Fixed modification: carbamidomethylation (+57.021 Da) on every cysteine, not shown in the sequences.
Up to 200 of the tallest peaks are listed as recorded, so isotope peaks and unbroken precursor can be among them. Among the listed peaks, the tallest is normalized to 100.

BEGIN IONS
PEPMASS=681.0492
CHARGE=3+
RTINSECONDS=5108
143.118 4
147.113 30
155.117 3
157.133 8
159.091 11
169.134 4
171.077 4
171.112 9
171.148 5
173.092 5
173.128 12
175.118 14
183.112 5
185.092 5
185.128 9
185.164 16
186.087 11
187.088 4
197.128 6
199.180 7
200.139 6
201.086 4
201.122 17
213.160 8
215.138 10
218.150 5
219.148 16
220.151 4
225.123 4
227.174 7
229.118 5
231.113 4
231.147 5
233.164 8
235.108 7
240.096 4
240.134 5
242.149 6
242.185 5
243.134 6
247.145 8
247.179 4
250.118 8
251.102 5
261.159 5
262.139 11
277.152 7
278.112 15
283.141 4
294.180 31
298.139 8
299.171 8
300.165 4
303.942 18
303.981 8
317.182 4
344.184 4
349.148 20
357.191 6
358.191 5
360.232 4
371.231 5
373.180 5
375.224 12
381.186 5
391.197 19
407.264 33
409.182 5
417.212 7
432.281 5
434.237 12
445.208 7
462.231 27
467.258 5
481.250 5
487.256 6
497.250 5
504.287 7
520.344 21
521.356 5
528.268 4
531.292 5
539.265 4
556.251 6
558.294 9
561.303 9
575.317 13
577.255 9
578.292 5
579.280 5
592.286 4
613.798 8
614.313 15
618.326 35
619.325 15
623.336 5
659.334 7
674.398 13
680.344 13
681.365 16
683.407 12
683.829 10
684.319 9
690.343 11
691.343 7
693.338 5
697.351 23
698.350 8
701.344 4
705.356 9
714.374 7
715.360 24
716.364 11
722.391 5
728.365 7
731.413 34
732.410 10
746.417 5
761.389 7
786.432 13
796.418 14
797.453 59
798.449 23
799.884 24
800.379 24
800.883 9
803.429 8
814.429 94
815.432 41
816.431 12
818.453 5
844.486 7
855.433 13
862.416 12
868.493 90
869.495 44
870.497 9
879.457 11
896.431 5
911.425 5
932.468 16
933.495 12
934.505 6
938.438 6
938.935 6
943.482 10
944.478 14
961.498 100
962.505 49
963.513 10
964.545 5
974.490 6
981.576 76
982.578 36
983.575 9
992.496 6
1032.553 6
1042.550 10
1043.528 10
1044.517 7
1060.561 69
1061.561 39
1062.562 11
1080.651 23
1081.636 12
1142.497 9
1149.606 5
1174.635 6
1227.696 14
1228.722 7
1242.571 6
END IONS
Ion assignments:
y1 +K: 147.113
y2 +F: 294.180
y3 +L: 407.264
y4 +I: 520.344
y5 +Y: 683.407
y6 +N: 797.453
y7 +A: 868.493
y8 +L: 981.576
y9 +V: 1080.651
y10 +F: 1227.696
b2 +KL: 242.185
b3 +E: 371.231
b5 +QD: 614.313
b6 +T: 715.360
b7 +V: 814.429
b8 +F: 961.498
b8^2+: 481.250
b9 +V: 1060.561
b13^2+: 761.389
y2-NH3: 277.152
y8-NH3: 964.545
b6-H2O: 697.351
b7-H2O: 796.418
b8-H2O: 943.482
b8-NH3: 944.478
b9-H2O: 1042.550
b9-NH3: 1043.528
a7: 786.432
a8: 933.495
LA-CO internal: 157.133
TV-CO internal: 173.128
TV-H2O internal: 183.112
LA internal: 185.128
VL-CO internal: 185.164
AN internal: 186.087
IL-CO internal: 199.180
TV internal: 201.122
VL internal: 213.160
LE-CO internal: 215.138
VF-CO internal: 219.148
LE-H2O internal: 225.123
IL internal: 227.174
LF-CO internal: 233.164
LE internal: 243.134
VF internal: 247.145
NY-CO internal: 250.118
LF internal: 261.159
NY internal: 278.112
LAN internal: 299.171
ANY internal: 349.148
NYI internal: 391.197
LANY internal: 462.231
AN internal iso1: 187.088
VF-CO internal iso1: 220.151
b6-H2O iso1: 698.350
b6 iso1: 716.364
y6 iso1: 798.449
b7 iso1: 815.432
b7 iso2: 816.431
y7 iso1: 869.495
y7 iso2: 870.497
a8 iso1: 934.505
b8 iso1: 962.505
b8 iso2: 963.513
y8 iso1: 982.578
y8 iso2: 983.575
b9 iso1: 1061.561
b9 iso2: 1062.562
Ranked matches:
#1 KLEQDTVFVLANYILFK [0.99]
Elemental formula: C98H153N21O26 | Bond coverage: 14 of 16 | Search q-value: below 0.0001 | Organism: Mus musculus | Neutral mass: 2040.126 Da | Order not fixed by the main ion series: K1-L2, Q4-D5

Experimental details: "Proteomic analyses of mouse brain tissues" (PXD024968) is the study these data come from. The sample was obtained from Mus musculus. The sample was digested using trypsin. Measured on Q Exactive HF (HCD).